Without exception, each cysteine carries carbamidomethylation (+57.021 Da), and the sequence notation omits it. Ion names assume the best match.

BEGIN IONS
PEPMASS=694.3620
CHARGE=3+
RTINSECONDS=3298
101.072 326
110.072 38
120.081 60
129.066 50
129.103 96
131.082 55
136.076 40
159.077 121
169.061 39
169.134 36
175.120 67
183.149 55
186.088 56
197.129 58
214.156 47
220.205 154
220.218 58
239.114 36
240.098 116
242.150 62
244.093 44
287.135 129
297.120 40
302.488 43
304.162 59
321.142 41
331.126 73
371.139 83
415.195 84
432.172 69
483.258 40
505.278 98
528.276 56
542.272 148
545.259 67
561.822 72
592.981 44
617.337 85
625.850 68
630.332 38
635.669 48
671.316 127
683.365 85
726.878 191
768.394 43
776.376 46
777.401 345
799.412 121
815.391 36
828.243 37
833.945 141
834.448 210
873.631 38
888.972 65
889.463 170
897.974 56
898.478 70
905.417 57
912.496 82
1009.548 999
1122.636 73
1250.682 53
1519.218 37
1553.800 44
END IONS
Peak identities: y_8 (1009.548); y_13 2+ (777.401); immonium Q (101.072); y_14 2+ iso1 (834.448); y_12 2+ (726.878); y_15-NH3 2+ (889.463); y_4 (542.272); y_14 2+ (833.945); b_3 (287.135); y_5 (671.316); y_6 (799.412); b_2 (159.077); y_8 2+ (505.278); y_11 2+ (683.365); y_10-NH3 2+ (617.337); b_4 (415.195); y_7 (912.496); SDQ internal (331.126); y_9 (1122.636); y_9 2+ (561.822); y_15 2+ iso1 (898.478); TSDQ internal (432.172); y_10 2+ (625.850); y_1 (175.120); y_15-H2O 2+ (888.972); QL internal (242.150); immonium F (120.081); y_15 2+ (897.974); GQ internal (186.088); b_5 (528.276); a_2 (131.082); y_10 (1250.682); QL-CO internal (214.156); DQ internal (244.093); y_13 (1553.800); y_13-H2O 2+ (768.394); immonium Y (136.076)
Leading candidate: TGQQLTSDQLPIKEGYFR
Confidence in the match: 0.99
Mods: none; Molecular formula: C92H145N25O30; Share of listed intensity explained: 76%; Taxon: Homo sapiens; Measured neutral mass: 2080.064 Da

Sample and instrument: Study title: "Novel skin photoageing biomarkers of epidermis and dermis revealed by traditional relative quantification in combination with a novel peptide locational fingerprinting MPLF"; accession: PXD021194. Sample species: Homo sapiens. The study asks how chronic sun exposure (photoageing) changes the proteome of human skin epidermis and dermis. Full-thickness biopsies from photoexposed forearm and photoprotected buttock of aged healthy volunteers were separated into epidermis and dermis. The samples were analysed by label-free proteomics using MS1 abundance and peptide location fingerprinting. The digestion used trypsin. Which instrument? Q Exactive.